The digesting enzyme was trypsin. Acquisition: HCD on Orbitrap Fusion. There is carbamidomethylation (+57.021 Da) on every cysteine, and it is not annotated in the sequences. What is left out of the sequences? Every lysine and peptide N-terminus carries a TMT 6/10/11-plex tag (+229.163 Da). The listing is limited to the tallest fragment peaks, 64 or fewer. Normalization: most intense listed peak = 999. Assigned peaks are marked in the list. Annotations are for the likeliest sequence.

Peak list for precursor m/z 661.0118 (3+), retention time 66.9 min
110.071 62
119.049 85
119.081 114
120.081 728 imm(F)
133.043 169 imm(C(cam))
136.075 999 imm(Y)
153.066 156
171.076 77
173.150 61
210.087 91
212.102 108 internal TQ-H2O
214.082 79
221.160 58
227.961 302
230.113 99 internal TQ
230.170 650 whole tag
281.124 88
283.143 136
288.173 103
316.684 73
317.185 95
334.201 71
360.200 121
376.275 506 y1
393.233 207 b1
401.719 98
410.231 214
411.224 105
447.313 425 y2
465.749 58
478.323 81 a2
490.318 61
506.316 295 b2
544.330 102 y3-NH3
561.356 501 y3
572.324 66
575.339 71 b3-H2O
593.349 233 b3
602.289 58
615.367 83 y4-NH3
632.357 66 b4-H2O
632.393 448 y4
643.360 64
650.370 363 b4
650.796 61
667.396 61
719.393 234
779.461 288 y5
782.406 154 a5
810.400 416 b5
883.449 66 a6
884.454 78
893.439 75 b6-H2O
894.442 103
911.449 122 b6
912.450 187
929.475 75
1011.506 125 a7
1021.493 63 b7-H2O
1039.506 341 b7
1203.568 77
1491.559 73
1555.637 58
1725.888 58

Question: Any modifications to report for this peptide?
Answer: No modification to report.

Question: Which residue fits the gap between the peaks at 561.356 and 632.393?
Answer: Taking the difference yields 71.037, in agreement with alanine (A), residue mass 71.037.

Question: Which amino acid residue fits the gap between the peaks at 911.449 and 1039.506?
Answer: It works out to 128.057, which fits glutamine (Q) (residue mass 128.059).

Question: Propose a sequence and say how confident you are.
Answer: YLSGCTQYFANAK (0.99)

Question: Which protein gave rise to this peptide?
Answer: Myosin heavy chain 95F (jar, Q01989), residues 273 to 285.

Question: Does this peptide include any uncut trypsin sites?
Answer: Count: 0.

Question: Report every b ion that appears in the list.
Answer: b1, b2, b3, b4, b5, b6 and b7.

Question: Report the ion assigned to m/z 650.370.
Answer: m/z 650.370 is b4: the first 4 residues (YLSG), charge 1+.